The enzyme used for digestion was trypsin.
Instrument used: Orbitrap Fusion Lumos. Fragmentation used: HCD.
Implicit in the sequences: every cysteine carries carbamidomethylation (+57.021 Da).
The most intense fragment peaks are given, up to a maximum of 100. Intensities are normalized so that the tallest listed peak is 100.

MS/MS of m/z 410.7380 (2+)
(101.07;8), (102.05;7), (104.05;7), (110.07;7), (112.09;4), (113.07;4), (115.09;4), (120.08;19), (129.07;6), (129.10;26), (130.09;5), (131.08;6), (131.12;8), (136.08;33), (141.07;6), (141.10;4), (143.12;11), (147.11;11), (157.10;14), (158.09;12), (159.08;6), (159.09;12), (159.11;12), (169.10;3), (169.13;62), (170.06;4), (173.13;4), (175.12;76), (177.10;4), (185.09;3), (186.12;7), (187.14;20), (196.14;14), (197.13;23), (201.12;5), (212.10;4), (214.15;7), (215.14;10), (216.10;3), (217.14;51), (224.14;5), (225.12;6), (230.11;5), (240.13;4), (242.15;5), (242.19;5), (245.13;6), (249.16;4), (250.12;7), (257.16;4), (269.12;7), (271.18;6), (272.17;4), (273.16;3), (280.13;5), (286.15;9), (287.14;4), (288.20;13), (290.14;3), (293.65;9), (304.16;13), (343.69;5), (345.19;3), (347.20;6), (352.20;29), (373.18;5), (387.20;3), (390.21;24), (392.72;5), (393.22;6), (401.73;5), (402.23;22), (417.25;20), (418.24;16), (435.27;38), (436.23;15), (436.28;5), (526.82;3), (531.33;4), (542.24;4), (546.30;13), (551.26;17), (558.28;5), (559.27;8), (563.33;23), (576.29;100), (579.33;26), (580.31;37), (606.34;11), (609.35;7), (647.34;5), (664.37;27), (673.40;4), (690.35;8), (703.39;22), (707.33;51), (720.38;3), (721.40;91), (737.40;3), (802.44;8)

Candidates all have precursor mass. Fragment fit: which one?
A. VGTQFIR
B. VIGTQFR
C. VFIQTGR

Answer: A, VGTQFIR.

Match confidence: 99%
Identified fragments: [(175.12, "y1"), (288.20, "y2"), (435.27, "y3"), (563.33, "y4"), (664.37, "y5"), (721.40, "y6"), (157.10, "b2"), (158.09, "y1-NH3"), (271.18, "y2-NH3"), (418.24, "y3-NH3"), (546.30, "y4-NH3"), (647.34, "y5-NH3"), (703.39, "y6-H2O"), (352.20, "y6-H2O^2+"), (240.13, "b3-H2O"), (129.10, "a2"), (401.73, "p-H2O^2+"), (402.23, "p-NH3^2+"), (269.12, "internal GTQ-H2O"), (287.14, "internal GTQ"), (101.07, "immonium Q"), (112.09, "immonium R-NH3"), (120.08, "immonium F")]